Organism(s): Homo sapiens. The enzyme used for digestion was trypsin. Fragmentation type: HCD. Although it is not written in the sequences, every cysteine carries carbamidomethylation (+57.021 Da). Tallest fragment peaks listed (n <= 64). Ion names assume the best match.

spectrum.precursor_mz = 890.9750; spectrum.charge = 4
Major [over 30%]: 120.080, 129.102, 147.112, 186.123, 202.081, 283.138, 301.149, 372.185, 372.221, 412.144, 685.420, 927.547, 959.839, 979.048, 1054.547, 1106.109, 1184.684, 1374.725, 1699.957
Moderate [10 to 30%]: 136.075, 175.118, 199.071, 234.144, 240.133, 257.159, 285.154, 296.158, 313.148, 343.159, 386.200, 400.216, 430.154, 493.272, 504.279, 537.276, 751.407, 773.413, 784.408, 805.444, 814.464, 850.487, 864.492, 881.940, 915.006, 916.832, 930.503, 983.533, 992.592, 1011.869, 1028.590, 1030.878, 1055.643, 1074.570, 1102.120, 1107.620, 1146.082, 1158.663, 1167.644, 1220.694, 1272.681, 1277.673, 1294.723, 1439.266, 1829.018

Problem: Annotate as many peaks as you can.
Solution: 147.11: y1 | 685.42: y6 | 814.46: y7 | 927.55: y8 | 1055.64: y9 | 1184.68: y10 | 1699.96: y15 | 850.49: y15 2+ | 1829.02: y16 | 915.01: y16 2+ | 979.05: y17 2+ | 1028.59: y18 2+ | 1102.12: y19 2+ | 1158.66: y20 2+ | 1294.72: y23 2+ | 1374.73: y24 2+ | 916.83: y24 3+ | 1439.27: y25 2+ | 959.84: y25 3+ | 1011.87: y27 3+ | 1030.88: y28 3+ | 1054.55: y29 3+ | 301.15: b3 | 400.22: b4 | 129.10: y1-H2O | 1167.64: y10-NH3 | 283.14: b3-H2O | 372.22: a4 | 202.08: int(SN) | 285.15: int(NVA) | 313.15: int(PSQ) | 343.16: int(GGVE) | 372.19: int(SNVA) | 386.20: int(SANL) | 504.28: int(FVKE) | 120.08: Imm-F

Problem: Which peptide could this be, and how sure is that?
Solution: VSNVAGGVECSANLFVKEPATFVEKLEPSQLLK
Est. probability: 99%